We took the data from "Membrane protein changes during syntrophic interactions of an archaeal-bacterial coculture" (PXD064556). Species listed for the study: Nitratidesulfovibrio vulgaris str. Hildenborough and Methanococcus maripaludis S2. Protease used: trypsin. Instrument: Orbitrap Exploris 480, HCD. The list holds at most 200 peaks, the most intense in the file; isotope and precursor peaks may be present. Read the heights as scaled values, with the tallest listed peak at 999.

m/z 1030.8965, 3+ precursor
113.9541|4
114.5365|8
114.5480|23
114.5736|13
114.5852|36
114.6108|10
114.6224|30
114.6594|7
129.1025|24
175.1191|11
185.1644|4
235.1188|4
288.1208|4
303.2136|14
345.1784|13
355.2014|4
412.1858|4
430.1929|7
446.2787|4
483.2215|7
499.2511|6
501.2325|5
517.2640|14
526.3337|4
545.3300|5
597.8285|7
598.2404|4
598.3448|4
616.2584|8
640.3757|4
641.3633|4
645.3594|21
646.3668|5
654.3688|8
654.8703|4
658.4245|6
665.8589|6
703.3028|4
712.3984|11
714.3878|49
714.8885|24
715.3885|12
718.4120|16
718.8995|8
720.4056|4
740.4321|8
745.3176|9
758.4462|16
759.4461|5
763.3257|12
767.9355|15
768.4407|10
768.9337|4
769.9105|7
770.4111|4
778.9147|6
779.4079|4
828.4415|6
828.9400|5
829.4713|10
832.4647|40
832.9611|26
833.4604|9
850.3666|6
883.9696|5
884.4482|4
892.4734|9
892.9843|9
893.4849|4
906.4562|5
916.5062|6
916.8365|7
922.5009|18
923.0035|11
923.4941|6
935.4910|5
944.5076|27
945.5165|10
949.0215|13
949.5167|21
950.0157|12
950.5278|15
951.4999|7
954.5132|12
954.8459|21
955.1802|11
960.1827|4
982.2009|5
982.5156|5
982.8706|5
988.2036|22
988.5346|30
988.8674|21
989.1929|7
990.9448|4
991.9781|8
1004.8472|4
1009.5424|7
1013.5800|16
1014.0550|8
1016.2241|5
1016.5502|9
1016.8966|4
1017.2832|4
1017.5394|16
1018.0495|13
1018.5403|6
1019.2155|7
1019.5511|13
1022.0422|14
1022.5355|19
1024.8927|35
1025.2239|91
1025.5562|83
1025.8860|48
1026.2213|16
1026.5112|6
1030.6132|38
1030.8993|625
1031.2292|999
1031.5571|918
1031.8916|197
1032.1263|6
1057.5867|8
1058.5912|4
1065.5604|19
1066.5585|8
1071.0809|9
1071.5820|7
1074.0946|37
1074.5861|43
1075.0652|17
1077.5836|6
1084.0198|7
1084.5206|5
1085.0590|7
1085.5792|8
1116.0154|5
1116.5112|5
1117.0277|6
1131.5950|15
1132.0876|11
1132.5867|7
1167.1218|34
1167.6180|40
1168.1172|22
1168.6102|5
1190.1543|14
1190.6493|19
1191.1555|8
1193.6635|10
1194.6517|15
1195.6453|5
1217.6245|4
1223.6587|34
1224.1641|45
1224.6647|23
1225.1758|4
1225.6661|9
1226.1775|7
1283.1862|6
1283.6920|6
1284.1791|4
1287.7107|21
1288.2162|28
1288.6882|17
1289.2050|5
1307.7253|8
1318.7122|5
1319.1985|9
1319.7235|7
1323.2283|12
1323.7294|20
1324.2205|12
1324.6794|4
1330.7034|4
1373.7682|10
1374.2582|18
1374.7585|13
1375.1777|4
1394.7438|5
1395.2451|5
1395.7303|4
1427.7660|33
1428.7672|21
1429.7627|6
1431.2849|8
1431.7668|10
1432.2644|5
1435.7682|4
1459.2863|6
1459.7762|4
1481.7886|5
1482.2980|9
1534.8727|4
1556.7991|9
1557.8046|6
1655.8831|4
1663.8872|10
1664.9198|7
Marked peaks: 175.1191 y1 +R, 446.2787 y4 +SAL, 545.3300 y5 +V, 658.4245 y6 +L, 1065.5604 y9 +DYE, 1193.6635 y10 +K, 1330.7034 y11 +H, 665.8589 y11++, 1427.7660 y12 +P, 714.3878 y12++, 1556.7991 y13 +E, 778.9147 y13++, 1655.8831 y14 +V, 828.4415 y14++, 892.4734 y15++ +Q, 949.0215 y16++ +L, 1017.5394 y17++ +H, 1074.0946 y18++ +I, 1131.5950 y19++ +D, 1167.1218 y20++ +A, 1223.6587 y21++ +L, 1287.7107 y22++ +K, 1323.2283 y23++ +A, 1373.7682 y24++ +T, 1431.2849 y25++ +D, 954.5132 y25+++, 1481.7886 y26++ +T, 345.1784 b3 +KTD, 517.2640 b5 +TA, 645.3594 b6 +K, 758.4462 b7 +L, 829.4713 b8 +A, 944.5076 b9 +D, 1057.5867 b10 +I, 1194.6517 b11 +H, 597.8285 b11++, 1307.7253 b12 +L, 654.3688 b12++, 1435.7682 b13 +Q, 718.4120 b13++, 1534.8727 b14 +V, 767.9355 b14++, 1663.8872 b15 +E, 832.4647 b15++, 949.5167 b17++ +PH, 1013.5800 b18++ +K, 1071.0809 b19++ +D, 769.9105 y13-H2O++, 883.9696 y15-NH3++, 499.2511 b5-H2O, 740.4321 b7-H2O, 916.5062 a9, 1024.8927 precursor-H2O+++, 1025.2239 precursor-NH3+++, 1030.8993 precursor+++, 235.1188 internal PH, 288.1208 internal DTA, 646.3668 b6 isotope, 654.8703 b12++ isotope, 714.8885 y12++ isotope, 715.3885 y12++ 2nd isotope, 759.4461 b7 isotope, 768.4407 b14++ isotope, 770.4111 y13-H2O++ isotope, 828.9400 y14++ isotope, 832.9611 b15++ isotope, 833.4604 b15++ 2nd isotope, 945.5165 b9 isotope, 950.0157 b17++ isotope, 954.8459 y25+++ isotope, 955.1802 y25+++ 2nd isotope, 1018.0495 y17++ isotope, 1025.5562 precursor-NH3+++ isotope, 1025.8860 precursor-NH3+++ 2nd isotope, 1026.2213 precursor-NH3+++ 3rd isotope, 1031.2292 precursor+++ isotope, 1031.5571 precursor+++ 2nd isotope, 1031.8916 precursor+++ 3rd isotope, 1058.5912 b10 isotope, 1066.5585 y9 isotope, 1071.5820 b19++ isotope, 1132.0876 y19++ isotope, 1132.5867 y19++ 2nd isotope, 1167.6180 y20++ isotope, 1168.1172 y20++ 2nd isotope, 1168.6102 y20++ 3rd isotope, 1195.6453 b11 isotope, 1224.1641 y21++ isotope, 1224.6647 y21++ 2nd isotope, 1225.1758 y21++ 3rd isotope, 1288.2162 y22++ isotope, 1323.7294 y23++ isotope, 1324.2205 y23++ 2nd isotope, 1374.2582 y24++ isotope, 1374.7585 y24++ 2nd isotope, 1428.7672 y12 isotope, 1429.7627 y12 2nd isotope, 1482.2980 y26++ isotope, 1557.8046 y13 isotope
Best candidate: KTDTAKLADIHLQVEPHKDYELVSALR [very high]
Modified residues: none
Mass error: +5.4 ppm
Backbone bonds with an ion: 23 of 26
Residues the ladder does not order: Y20-E21, S24-L26